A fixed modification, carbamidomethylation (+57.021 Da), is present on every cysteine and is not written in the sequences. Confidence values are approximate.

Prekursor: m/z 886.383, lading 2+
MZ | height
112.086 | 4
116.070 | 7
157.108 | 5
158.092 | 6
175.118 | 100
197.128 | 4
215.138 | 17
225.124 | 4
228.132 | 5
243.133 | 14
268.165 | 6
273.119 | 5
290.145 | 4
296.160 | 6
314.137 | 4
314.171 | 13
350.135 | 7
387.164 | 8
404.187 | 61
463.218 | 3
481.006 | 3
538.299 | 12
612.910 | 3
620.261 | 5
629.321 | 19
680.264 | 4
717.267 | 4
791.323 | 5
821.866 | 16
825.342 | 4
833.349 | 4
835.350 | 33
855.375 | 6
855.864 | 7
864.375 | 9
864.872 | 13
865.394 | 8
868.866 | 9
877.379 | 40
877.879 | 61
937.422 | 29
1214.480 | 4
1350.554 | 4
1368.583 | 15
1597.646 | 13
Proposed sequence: ELAVQSATDTNTDNDR with a sodium ion in place of a proton (+21.982 Da); the site is not settled
ID confidence: strong
Observed mass: 1770.751 Da
Annotation: [(112.09, "Imm-R-17"), (157.11, "y1-18"), (158.09, "y1-17"), (175.12, "y1"), (215.14, "a2"), (225.12, "b2-18"), (228.13, "internal VQ"), (243.13, "b2"), (273.12, "y2-17"), (290.15, "y2"), (296.16, "b3-18"), (314.17, "b3"), (387.16, "y3-17"), (404.19, "y3"), (620.26, "y5"), (680.26, "y12^2"), (821.87, "y15^2"), (835.35, "y7"), (877.38, "p-18^2"), (877.88, "p-17^2"), (937.42, "b9"), (1368.58, "b13"), (1597.65, "b15")]

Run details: The protease used was trypsin. MS instrument: Q Exactive | fragmentation: HCD.